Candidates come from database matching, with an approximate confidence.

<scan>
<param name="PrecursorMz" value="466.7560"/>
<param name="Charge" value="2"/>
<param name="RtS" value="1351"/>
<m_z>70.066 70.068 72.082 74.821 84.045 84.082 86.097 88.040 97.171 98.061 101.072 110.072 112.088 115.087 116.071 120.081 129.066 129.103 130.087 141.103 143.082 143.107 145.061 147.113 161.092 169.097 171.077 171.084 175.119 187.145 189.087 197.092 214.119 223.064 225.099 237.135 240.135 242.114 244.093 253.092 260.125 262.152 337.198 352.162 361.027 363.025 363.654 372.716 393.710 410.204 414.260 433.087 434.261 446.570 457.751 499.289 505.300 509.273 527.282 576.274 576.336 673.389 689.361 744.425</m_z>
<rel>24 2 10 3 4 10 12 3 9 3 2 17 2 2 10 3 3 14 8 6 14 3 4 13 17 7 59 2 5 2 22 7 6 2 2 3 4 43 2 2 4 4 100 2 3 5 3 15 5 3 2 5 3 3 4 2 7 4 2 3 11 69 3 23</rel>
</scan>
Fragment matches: 147.113 -> y1 | 434.261 -> y4 | 505.300 -> y5 | 576.336 -> y6 | 673.389 -> y7 | 337.198 -> y7^2 | 744.425 -> y8 | 372.716 -> y8^2 | 189.087 -> b2 | 260.125 -> b3 | 129.103 -> y1-H2O | 130.087 -> y1-NH3 | 171.077 -> b2-H2O | 242.114 -> b3-H2O | 410.204 -> b5-H2O | 161.092 -> a2 | 457.751 -> p-H2O^2 | 115.087 -> int. AA-CO | 141.103 -> int. AP-CO | 143.082 -> int. AA | 169.097 -> int. AP | 240.135 -> int. APA | 527.282 -> int. PAASTV | 70.066 -> Imm-P | 72.082 -> Imm-V | 84.082 -> Imm-K-NH3
Candidate: STAPAASTVK
ID confidence: almost certain, 99%
Modified residues: none | Chemical formula: C39H69N11O15 | Precursor mass error: -0.0 ppm | Matched intensity: 76% | Backbone bonds with an ion: 6 of 9 | Protein: Zinc finger protein su(Hw) (su(Hw), P08970) | Protein positions: 92-101

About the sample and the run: Derived from Drosophila melanogaster. Recorded for this sample: strain: S2R+; material: cells; genotype: control knockdown (lacZ dsRNA). Peptides were produced with trypsin as the protease. Peptides were fragmented with HCD and the spectra were recorded on Q Exactive Plus.